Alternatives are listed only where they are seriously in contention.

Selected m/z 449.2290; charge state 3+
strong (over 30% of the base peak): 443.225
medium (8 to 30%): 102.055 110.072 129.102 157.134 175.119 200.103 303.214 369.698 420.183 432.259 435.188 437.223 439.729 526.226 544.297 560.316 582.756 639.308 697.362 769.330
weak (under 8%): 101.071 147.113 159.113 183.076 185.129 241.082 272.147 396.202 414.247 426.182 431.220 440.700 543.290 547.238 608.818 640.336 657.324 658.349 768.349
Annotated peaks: 175.119 is y1, 303.214 is y2, 432.259 is y3, 560.316 is y4, 544.297 is y8++, 608.818 is y9++, 657.324 is b5, 414.247 is y3-H2O, 543.290 is y4-NH3, 272.147 is y4-NH3++, 241.082 is b2-H2O, 526.226 is b4-H2O, 639.308 is b5-H2O, 768.349 is b6-H2O, 769.330 is b6-NH3, 102.055 is a1, 443.225 is prec-H2O+++, 101.071 is immonium Q
Potential peptides: {"EEERLEQEKR": "almost certain"}
Calculated monoisotopic mass: 1344.6634 Da; Precursor mass error: +1.3 ppm; Explained intensity: 56%; Bond coverage: 7 of 9; Measured neutral mass: 1344.665 Da; Residues whose order the peaks leave open: E3-L5

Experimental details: Species of origin: Homo sapiens. Fragmentation technique: HCD.